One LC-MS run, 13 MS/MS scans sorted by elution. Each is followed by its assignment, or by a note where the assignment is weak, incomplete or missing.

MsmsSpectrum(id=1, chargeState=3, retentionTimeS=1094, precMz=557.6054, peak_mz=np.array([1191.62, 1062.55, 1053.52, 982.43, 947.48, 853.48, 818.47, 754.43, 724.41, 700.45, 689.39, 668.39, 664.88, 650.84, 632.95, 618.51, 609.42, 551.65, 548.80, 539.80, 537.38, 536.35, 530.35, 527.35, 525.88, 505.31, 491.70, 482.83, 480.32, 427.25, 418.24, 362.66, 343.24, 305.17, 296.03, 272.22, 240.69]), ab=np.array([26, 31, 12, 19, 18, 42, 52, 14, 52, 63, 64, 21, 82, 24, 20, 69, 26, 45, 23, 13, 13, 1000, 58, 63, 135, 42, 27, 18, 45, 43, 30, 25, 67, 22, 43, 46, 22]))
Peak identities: 272.22: y2, 343.24: y3, 480.32: y4, 240.69: y4^2, 609.42: y5, 305.17: y5^2, 724.41: y6, 362.66: y6^2, 853.48: y7, 427.25: y7^2, 982.43: y8, 491.70: y8^2, 1053.52: y9, 527.35: y9^2, 505.31: b3, 618.51: b4, 689.39: b5, 818.47: b6, 947.48: b7, 1062.55: b8, 1191.62: b9, 664.88: b10^2, 700.45: b11^2, 418.24: y7-H2O^2
Top candidate: [TMT6plex]-AM[Oxidation]GLAEEDEHAPR - secure, 99%

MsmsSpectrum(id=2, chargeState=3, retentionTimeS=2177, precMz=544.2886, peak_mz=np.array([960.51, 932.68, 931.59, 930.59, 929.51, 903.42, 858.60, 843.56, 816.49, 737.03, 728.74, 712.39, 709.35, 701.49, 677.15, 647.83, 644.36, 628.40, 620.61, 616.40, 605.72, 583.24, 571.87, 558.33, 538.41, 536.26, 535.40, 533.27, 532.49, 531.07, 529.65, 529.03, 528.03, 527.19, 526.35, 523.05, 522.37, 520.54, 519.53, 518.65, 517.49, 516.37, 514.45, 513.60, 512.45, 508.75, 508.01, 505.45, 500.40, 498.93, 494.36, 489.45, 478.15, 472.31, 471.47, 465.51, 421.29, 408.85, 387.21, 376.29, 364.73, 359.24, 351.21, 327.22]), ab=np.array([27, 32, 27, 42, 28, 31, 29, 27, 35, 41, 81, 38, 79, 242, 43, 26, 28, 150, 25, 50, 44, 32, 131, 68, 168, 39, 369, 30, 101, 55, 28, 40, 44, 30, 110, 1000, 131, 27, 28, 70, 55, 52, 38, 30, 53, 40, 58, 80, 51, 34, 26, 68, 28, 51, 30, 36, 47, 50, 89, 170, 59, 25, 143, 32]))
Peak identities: 421.29: y3, 843.56: y7, 930.59: y8, 516.37: b3, 644.36: b4, 701.49: b5, 351.21: b5^2, 903.42: b7, 960.51: b8, 728.74: y6 or b12^2, 538.41: precursor-H2O^3, 931.59: y8 M+1
Top candidate: [TMT6plex]-SAQQGSDGLHFVR - secure, 99%

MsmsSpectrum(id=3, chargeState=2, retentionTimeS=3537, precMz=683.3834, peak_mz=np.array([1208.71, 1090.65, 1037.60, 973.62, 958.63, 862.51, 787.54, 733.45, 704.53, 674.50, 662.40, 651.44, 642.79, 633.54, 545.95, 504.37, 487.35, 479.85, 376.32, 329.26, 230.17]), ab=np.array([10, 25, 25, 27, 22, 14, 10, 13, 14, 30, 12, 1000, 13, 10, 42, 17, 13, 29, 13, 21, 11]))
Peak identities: 376.32: y1, 504.37: y2, 1037.60: y6, 329.26: b1, 662.40: b3, 733.45: b4, 862.51: b5, 973.62: b6-NH3, 674.50: precursor-H2O^2
Top candidate: [TMT6plex]-VWM[Oxidation]AEQK[TMT6plex] - probable, 90%

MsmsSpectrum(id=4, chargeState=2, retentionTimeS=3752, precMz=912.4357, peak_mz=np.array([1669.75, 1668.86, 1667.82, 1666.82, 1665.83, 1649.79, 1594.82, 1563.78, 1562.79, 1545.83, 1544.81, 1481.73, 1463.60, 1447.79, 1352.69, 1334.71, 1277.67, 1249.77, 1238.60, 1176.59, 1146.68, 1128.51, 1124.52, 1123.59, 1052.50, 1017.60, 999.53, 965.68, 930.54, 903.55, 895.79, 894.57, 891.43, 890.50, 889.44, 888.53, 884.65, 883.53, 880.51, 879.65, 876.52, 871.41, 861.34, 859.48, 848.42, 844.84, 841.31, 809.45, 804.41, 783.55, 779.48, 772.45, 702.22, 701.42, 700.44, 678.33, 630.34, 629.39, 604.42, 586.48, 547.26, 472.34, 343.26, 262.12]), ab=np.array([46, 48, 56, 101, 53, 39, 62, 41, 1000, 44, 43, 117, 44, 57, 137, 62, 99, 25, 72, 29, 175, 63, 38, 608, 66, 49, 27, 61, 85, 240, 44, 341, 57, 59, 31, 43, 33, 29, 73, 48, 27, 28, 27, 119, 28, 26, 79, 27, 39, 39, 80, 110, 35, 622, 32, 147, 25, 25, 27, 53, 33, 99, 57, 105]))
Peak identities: 262.12: y2, 547.26: y5, 678.33: y6, 894.57: y8, 1052.50: y10, 1123.59: y11, 1238.60: y12, 1352.69: y13, 1481.73: y14, 343.26: b1, 472.34: b2, 586.48: b3, 701.42: b4, 772.45: b5, 859.48: b6, 930.54: b7, 1017.60: b8, 1146.68: b9, 1277.67: b10, 1447.79: b12, 1562.79: b13, 1649.79: b14, 876.52: y8-H2O, 1463.60: y14-H2O, 999.53: b8-H2O, 1128.51: b9-H2O, 1544.81: b13-H2O, 903.55: precursor-H2O^2, 702.22: b4 M+1, 1124.52: y11 M+1, 1563.78: b13 M+1
Top candidate: [TMT6plex]-LENDASASEMGLDSR - secure, 99%

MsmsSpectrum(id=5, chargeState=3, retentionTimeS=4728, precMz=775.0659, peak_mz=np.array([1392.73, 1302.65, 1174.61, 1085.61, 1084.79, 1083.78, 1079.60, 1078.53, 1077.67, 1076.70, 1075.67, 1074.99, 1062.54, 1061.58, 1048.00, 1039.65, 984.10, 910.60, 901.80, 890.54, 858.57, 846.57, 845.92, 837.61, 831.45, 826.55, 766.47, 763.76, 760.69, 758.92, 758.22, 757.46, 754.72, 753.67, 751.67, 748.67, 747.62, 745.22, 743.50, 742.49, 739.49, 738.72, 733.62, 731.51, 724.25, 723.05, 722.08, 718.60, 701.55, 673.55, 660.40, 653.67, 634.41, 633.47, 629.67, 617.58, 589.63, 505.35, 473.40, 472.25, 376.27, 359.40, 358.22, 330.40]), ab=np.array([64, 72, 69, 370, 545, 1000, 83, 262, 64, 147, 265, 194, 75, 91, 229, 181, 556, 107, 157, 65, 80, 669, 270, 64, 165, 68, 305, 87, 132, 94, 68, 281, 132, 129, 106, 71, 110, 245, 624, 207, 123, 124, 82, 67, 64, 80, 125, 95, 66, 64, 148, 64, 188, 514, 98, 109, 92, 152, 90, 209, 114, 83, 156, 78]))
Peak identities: 718.60: y3, 1078.53: y6, 589.63: y7^2, 653.67: y8^2, 733.62: y9^2, 845.92: y11^2, 358.22: b1, 505.35: b2, 633.47: b3, 858.57: b5, 738.72: b10^2, 1074.99: b13^2, 701.55: y3-NH3, 1061.58: y6-NH3, 330.40: a1, 634.41: b3 M+1, 1062.54: y6-NH3 M+1, 1079.60: y6 M+1
Top candidate: [TMT6plex]-QFQPQC[Carbamidomethyl]QVC[Carbamidomethyl]AEWK[TMT6plex]R - secure, 99%

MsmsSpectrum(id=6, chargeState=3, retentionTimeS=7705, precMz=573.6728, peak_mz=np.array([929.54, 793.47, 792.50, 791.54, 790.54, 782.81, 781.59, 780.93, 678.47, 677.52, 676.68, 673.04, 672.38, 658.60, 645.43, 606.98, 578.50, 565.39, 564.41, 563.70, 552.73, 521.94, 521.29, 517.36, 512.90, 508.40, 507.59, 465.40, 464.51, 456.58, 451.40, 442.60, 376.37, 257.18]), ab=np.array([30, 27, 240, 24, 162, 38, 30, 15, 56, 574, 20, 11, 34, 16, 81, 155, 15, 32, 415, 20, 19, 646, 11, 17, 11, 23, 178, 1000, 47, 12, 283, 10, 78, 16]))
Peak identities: 376.37: y1, 564.41: y3, 677.52: y4, 790.54: y5, 464.51: y6^2, 517.36: b3, 645.43: b4, 792.50: b5, 929.54: b6, 465.40: b6^2, 521.94: b7^2, 606.98: b9^2, 672.38: b10^2, 565.39: y3 M+1, 678.47: y4 M+1, 791.54: y5 M+1, 793.47: b5 M+1
Top candidate: [TMT6plex]-STVQFHILGMK[TMT6plex] - secure, 99%

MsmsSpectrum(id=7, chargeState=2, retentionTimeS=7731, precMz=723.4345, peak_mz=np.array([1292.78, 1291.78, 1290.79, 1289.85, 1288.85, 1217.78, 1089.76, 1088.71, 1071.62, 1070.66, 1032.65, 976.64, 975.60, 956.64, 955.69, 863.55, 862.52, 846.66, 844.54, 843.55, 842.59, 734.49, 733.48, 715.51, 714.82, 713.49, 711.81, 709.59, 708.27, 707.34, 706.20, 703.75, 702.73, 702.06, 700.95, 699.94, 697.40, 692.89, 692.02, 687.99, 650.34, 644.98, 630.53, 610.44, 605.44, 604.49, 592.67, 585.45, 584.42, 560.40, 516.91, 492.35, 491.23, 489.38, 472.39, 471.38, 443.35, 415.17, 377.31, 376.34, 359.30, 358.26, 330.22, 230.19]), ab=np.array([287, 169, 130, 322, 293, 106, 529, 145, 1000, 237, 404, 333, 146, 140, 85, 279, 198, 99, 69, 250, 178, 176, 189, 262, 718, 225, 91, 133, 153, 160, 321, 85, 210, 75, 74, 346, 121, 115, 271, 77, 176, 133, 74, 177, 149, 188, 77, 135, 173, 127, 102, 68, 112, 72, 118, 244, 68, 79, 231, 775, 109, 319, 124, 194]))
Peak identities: 376.34: y1, 491.23: y2, 604.49: y3, 733.48: y4, 862.52: y5, 975.60: y6, 1088.71: y7, 358.26: b1, 471.38: b2, 584.42: b3, 713.49: b4, 842.59: b5, 955.69: b6, 1070.66: b7, 1071.62: y7-NH3, 330.22: a1, 443.35: a2, 714.82: precursor-H2O^2, 377.31: y1 M+1
Top candidate: [TMT6plex]-QLLEELDK[TMT6plex] - secure, 99%

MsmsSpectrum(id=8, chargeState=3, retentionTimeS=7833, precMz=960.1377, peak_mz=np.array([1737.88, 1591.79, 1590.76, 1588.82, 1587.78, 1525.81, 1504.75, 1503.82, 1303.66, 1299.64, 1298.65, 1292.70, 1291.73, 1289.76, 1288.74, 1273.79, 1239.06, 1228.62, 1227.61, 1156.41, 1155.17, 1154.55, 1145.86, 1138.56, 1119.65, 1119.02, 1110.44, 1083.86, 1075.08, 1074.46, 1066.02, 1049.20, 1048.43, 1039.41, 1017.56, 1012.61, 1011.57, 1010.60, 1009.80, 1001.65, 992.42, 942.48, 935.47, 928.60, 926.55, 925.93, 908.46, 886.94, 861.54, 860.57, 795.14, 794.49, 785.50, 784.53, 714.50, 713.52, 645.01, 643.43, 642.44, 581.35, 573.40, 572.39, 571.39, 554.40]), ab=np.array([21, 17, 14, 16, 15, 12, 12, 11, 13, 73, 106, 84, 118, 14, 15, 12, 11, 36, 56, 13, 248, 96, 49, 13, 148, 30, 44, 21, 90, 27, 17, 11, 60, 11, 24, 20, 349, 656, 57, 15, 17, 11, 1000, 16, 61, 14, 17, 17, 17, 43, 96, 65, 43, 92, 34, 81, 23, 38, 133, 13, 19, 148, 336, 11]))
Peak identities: 571.39: y5, 642.44: y6, 713.52: y7, 860.57: y8, 1288.74: y12, 645.01: y12^2, 794.49: y15^2, 1048.43: y20^2, 784.53: b5, 1010.60: b7, 1291.73: b10, 1503.82: b12, 1083.86: b18^2, 1119.02: b19^2, 643.43: y6 M+1, 714.50: y7 M+1, 861.54: y8 M+1, 1011.57: b7 M+1, 1289.76: y12 M+1, 1292.70: b10 M+1, 1504.75: b12 M+1
Top candidate: [TMT6plex]-NLDPDPEPPSPDSPTETFAAPAEVR - probable, 90%

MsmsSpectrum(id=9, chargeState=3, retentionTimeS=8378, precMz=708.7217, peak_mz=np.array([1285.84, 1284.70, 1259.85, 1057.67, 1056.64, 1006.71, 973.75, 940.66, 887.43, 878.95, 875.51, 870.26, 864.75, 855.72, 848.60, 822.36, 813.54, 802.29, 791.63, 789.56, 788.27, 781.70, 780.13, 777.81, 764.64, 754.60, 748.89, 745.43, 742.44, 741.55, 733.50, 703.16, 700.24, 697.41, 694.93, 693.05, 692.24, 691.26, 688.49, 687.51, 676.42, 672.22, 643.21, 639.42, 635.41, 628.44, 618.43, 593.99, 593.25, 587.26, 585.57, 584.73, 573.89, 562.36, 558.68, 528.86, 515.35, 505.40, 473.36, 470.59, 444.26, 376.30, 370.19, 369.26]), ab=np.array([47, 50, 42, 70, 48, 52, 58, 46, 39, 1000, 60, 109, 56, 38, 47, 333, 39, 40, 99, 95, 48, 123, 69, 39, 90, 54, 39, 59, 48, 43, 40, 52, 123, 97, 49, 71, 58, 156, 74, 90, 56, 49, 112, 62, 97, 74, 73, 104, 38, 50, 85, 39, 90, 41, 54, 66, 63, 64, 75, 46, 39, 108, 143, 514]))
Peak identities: 369.26: y3, 742.44: b5, 1056.64: b9, 528.86: b9^2, 1284.70: b11, 643.21: b11^2, 700.24: b12^2, 764.64: b13^2, 822.36: b14^2, 878.95: b15^2, 473.36: a3, 370.19: y3 M+1, 1285.84: b11 M+1
Top candidate: [TMT6plex]-ALSQLGSAVEVNEDIPPR - probable, 90%

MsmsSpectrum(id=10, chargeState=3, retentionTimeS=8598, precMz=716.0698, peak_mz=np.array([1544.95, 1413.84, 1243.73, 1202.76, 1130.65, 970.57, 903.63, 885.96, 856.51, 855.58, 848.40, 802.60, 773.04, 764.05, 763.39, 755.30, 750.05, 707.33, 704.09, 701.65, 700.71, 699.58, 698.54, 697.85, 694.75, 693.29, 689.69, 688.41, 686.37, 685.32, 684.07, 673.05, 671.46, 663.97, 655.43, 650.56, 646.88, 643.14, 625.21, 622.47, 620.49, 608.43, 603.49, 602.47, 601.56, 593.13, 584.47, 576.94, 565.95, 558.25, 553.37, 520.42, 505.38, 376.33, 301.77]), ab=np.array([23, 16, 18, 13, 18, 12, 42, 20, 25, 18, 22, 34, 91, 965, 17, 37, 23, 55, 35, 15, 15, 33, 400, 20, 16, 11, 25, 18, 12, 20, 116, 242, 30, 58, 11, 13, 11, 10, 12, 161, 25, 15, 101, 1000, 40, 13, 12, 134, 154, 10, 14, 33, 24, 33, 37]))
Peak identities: 376.33: y1, 505.38: y2, 602.47: y3, 301.77: y3^2, 802.60: y5, 903.63: y6, 671.46: b4, 856.51: b6, 970.57: b7, 1130.65: b8, 565.95: b8^2, 1243.73: b9, 622.47: b9^2, 673.05: b10^2, 1544.95: b12, 773.04: b12^2, 885.96: b14^2, 698.54: y4-NH3, 663.97: b10-H2O^2, 764.05: b12-H2O^2, 603.49: y3 M+1, 699.58: y4-NH3 M+1
Top candidate: [TMT6plex]-TLNLGQNC[Carbamidomethyl]ITSLPEK[TMT6plex] - secure, 99%

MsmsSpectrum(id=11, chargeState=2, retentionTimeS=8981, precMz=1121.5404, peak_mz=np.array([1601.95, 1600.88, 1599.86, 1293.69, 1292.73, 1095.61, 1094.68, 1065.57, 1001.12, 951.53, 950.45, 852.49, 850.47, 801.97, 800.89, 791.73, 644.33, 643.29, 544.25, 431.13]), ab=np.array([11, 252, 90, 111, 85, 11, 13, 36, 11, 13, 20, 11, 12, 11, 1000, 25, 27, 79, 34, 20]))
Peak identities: 1292.73: y10, 1599.86: y13, 800.89: y13^2, 544.25: b5, 643.29: b6, 950.45: b9, 791.73: y13-H2O^2, 644.33: b6 M+1, 951.53: b9 M+1
Top candidate: [Acetyl]-AEGEDVPPLPTSSGDGWEK[TMT6plex] - uncertain, 60%

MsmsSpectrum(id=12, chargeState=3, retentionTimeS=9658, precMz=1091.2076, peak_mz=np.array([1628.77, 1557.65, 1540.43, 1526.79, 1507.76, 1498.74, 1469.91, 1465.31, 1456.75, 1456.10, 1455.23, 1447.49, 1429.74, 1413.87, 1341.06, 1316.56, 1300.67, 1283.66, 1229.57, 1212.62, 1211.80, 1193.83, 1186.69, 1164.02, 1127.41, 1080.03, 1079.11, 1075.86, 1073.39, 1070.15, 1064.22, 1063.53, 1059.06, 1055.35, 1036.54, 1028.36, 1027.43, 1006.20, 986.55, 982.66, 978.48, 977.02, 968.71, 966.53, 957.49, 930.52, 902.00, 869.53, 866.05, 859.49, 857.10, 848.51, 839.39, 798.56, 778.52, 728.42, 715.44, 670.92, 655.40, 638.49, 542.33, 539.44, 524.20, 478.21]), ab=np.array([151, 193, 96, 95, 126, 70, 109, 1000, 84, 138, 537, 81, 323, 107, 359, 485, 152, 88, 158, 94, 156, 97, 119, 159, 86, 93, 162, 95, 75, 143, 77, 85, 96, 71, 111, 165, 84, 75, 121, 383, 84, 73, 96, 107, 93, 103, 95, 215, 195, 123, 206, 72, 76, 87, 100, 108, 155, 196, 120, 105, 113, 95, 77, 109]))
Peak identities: 478.21: y4, 728.42: y6, 986.55: y8, 1229.57: y10, 1316.56: y11, 1429.74: y12, 715.44: y12^2, 1557.65: y13, 1628.77: y14, 902.00: y16^2, 966.53: y17^2, 1465.31: y26^2, 539.44: b3, 638.49: b4, 798.56: b5, 869.53: b6, 982.66: b7, 1211.80: b9, 1469.91: b11, 978.48: b16^2, 1079.11: b18^2, 1341.06: b22^2, 1455.23: b24^2, 1498.74: b25^2, 839.39: y7-H2O, 1070.15: b18-H2O^2, 1540.43: b26-H2O^2, 1212.62: b9 M+1
Top candidate: [TMT6plex]-IPVVC[Carbamidomethyl]ALTQEESSAQLSNEEEHLDSTR - secure, 99%

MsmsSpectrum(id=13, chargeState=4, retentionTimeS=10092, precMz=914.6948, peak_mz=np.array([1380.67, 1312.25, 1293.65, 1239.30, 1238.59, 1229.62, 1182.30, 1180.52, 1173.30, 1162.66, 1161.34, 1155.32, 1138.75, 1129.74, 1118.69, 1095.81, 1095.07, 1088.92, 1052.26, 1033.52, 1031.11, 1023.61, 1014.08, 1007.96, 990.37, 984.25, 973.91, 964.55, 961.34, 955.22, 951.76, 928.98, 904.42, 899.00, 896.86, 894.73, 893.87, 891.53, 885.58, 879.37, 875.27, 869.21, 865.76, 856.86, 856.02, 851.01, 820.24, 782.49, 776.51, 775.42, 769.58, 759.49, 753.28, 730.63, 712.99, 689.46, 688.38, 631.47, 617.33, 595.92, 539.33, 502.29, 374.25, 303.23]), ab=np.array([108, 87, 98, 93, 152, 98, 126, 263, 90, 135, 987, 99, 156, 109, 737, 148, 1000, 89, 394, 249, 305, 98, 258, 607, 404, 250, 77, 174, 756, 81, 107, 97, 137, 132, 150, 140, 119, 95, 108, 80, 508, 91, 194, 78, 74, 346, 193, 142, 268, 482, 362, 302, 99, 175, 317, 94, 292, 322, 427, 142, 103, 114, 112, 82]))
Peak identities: 303.23: y2, 374.25: y3, 502.29: y4, 617.33: y5, 688.38: y6, 775.42: y7, 904.42: y8, 1033.52: y9, 1180.52: y10, 1293.65: y11, 1380.67: y12, 856.02: y15^2, 891.53: y16^2, 964.55: b6, 539.33: b7^2, 595.92: b8^2, 631.47: b9^2, 712.99: b10^2, 769.58: b11^2, 851.01: b12^2, 894.73: b13^2, 973.91: b15^2, 1031.11: b16^2, 1095.07: b17^2, 730.63: b17^3, 1138.75: b18^2, 759.49: b18^3, 1182.30: b19^2, 1238.59: b20^2, 1312.25: b21^2, 875.27: b21^3, 961.34: b23^3, 990.37: b24^3, 1014.08: b25^3, 1052.26: b26^3, 1118.69: b28^3, 1161.34: b29^3, 1129.74: b18-H2O^2, 1173.30: b19-H2O^2, 689.46: y6 M+1, 776.51: y7 M+1
Top candidate: [TMT6plex]-AFIHHELLAYLYSSADQSSLM[Oxidation]EESADQAQR - secure, 99%

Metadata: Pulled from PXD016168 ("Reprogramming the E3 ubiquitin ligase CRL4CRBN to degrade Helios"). Sample source (organism): Homo sapiens. Sample conditions: run type: fraction series; strain: Jurkat; material: cells; health: T-cell acute lymphoblastic leukemia cell line; time: 4 hours; tmt channels: vehicle (DMSO) x3, ALV1 1 µM, ALV2 1 µM; fraction: 14. Digest: trypsin. MS2 spectra: CID, acquired on Orbitrap Fusion Lumos. MS2 resolution: low (0.5 m/z tolerance).